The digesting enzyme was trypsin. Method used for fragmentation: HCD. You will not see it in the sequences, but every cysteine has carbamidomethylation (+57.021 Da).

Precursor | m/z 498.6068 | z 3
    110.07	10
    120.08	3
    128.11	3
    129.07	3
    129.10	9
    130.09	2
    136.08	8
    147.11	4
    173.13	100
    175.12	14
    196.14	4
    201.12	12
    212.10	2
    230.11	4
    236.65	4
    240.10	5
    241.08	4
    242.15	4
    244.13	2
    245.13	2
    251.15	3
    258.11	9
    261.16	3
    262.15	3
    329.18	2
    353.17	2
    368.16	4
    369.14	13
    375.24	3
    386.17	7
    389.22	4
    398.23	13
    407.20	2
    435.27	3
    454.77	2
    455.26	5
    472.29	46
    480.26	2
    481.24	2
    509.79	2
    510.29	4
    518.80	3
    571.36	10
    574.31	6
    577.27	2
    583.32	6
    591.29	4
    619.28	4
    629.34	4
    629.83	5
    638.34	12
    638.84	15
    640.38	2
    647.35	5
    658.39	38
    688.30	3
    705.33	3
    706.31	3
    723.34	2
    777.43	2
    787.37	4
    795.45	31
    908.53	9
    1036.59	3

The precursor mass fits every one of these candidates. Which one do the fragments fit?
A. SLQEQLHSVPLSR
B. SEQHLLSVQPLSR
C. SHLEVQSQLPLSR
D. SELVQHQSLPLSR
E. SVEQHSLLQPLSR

The answer is A, SLQEQLHSVPLSR. For the b and y ions, the match counts are 17 for A, 5 for B, 5 for C, 5 for D and 5 for E.

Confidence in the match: confident
Interpreted peaks:
175.12,y1
262.15,y2
375.24,y3
472.29,y4
236.65,y4^2+
571.36,y5
658.39,y6
795.45,y7
398.23,y7^2+
908.53,y8
454.77,y8^2+
1036.59,y9
518.80,y9^2+
583.32,y10^2+
647.35,y11^2+
201.12,b2
329.18,b3
245.13,y2-NH3
455.26,y4-NH3
640.38,y6-H2O
777.43,y7-H2O
389.22,y7-H2O^2+
509.79,y9-H2O^2+
510.29,y9-NH3^2+
574.31,y10-H2O^2+
638.34,y11-H2O^2+
638.84,y11-NH3^2+
173.13,a2
230.11,int QE-CO
240.10,int QE-H2O
242.15,int LQ
251.15,int LH
258.11,int QE
368.16,int QEQ-H2O
386.17,int QEQ
110.07,imm H